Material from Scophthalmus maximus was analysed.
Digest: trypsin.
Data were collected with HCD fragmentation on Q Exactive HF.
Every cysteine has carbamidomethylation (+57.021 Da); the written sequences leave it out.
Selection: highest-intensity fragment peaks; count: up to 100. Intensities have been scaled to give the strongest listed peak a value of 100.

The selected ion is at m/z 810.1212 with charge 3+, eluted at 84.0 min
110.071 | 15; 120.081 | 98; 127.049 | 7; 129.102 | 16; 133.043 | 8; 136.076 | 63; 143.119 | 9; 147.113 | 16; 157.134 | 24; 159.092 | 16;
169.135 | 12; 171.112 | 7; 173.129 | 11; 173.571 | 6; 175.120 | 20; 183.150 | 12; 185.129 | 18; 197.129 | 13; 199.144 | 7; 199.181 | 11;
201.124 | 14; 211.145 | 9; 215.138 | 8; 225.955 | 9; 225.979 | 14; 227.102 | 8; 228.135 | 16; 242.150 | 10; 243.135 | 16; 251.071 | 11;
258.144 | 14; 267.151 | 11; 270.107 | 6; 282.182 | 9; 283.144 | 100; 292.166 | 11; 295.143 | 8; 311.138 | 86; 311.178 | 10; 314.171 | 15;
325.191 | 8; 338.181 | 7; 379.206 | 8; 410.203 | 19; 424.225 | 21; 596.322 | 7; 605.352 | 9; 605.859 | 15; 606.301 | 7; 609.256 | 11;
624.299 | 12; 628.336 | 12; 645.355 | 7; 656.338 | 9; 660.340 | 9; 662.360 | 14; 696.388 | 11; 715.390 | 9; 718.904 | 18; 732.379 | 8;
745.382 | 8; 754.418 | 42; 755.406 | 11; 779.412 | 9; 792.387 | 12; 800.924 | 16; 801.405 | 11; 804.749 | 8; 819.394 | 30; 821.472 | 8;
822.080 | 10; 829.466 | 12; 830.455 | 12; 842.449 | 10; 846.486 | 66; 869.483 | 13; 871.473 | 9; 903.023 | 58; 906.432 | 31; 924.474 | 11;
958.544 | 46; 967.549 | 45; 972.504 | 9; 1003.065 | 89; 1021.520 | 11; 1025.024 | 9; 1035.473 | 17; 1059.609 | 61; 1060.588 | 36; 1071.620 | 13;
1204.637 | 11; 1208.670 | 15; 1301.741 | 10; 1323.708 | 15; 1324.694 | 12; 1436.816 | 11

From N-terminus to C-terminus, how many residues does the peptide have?
It has 21 residues.

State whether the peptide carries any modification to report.
Negative.

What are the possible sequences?
* FYLAELALALDHLHSLGIIYR (99%)

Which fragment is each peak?
110.071 is imm(H), 120.081 is imm(F), 136.076 is imm(Y), 143.119 is internal LG-28, 157.134 is internal LA-28, 171.112 is internal LG, 173.129 is internal SL-28, 175.120 is y1, 185.129 is internal LA, 201.124 is internal SL, 215.138 is internal EL-28, 243.135 is internal EL, 258.144 is internal SLG, 283.144 is a2, 311.138 is b2, 314.171 is internal LAE, 338.181 is y2, 424.225 is b3, 606.301 is b5-18, 624.299 is b5, 662.360 is y11(2+), 718.904 is y12(2+), 754.418 is y13(2+), 821.472 is y7, 846.486 is y15(2+), 903.023 is y16(2+), 958.544 is y8, 967.549 is y17(2+), 1003.065 is y18(2+), 1059.609 is y19(2+), 1071.620 is y9, 1208.670 is y10, 1323.708 is y11, 1436.816 is y12

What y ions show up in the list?
y1, y2, y7, y8, y9, y10, y11, y12, y13, y15, y16, y17, y18 and y19.

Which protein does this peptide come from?
Ribosomal protein S6 kinase (rps6ka3b, A0A8D3CXG9), residues 183 to 203; the same sequence is also encoded elsewhere (other genes: 3).

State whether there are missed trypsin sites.
None were missed.

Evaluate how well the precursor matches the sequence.
The calculated m/z is 810.1178, so the error is +4.2 ppm.